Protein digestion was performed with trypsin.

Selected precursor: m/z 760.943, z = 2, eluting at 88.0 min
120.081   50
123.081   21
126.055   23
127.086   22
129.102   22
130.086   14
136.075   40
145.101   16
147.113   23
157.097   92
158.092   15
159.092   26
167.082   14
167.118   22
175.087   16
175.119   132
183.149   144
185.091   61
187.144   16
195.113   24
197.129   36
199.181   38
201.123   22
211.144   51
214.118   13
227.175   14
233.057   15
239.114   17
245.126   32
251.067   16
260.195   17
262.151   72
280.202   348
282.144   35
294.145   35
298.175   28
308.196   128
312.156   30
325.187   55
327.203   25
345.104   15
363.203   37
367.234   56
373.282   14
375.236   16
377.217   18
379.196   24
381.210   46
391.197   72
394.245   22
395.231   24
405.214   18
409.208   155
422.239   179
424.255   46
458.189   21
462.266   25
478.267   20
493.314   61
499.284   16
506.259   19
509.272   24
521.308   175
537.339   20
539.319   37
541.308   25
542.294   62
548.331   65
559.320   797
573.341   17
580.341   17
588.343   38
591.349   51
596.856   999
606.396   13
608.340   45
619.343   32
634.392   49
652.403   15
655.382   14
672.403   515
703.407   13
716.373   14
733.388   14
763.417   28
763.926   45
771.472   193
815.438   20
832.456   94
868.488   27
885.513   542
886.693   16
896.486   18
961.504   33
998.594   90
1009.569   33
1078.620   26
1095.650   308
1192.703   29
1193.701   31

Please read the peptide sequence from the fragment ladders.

Precursor m/z = 760.943, charge = 2+, neutral mass = 1519.871 Da.

y fragments, read from the C-terminus, starting with one water and one proton (19.018):
y1 175.119: +156.101 = R
y2 262.151: +87.032 = S
y3 375.236: +113.085 = L/I
y4 462.266: +87.030 = S
y5 559.320: +97.054 = P
y6 672.403: +113.083 = L/I
y7 771.472: +99.069 = V
y8 885.513: +114.041 = N
y9 998.594: +113.081 = L/I
y10 1095.650: +97.056 = P
y11 1192.703: +97.053 = P
MH+ - last y ion: 328.18 = a gap (residues unknown)

That gives <328.18>PPLNVLPSLSR; these steps do not settle the rest. Leu and Ile weigh the same, so both are written L.

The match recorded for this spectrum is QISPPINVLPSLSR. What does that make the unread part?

Gap 328.18 -> QIS (328.175)
The peptide's calculated mass is 1519.872 Da.

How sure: firm
Fragment assignments: 157.097 SP-CO internal | 158.092 y1-NH3 | 167.082 SP-H2O internal | 167.118 PP-CO internal | 175.119 y1 | 183.149 PI-CO internal | 185.091 SP internal | 195.113 PP internal | 201.123 IS internal | 211.144 PI internal | 214.118 NV internal | 245.126 y2-NH3 | 262.151 y2 | 282.144 SPP internal | 298.175 ISP internal | 308.196 PPI internal | 312.156 b3-NH3 | 325.187 PIN internal | 327.203 INV internal | 375.236 y3 | 395.231 ISPP internal | 409.208 b4-NH3 | 422.239 PPIN internal | 424.255 PINV internal | 462.266 y4 | 506.259 b5-NH3 | 521.308 PPINV internal | 537.339 PINVL internal | 539.319 y10-H2O^2 | 541.308 y5-H2O | 542.294 y5-NH3 | 548.331 y10^2 | 559.320 y5 | 588.343 y11-NH3^2 | 596.856 y11^2 | 619.343 b6-NH3 | 634.392 PPINVL internal | 655.382 y6-NH3 | 672.403 y6 | 733.388 b7-NH3 | 771.472 y7 | 832.456 b8-NH3 | 868.488 y8-NH3 | 885.513 y8 | 998.594 y9 | 1078.620 y10-NH3 | 1095.650 y10 | 1192.703 y11 | 1193.701 y11+i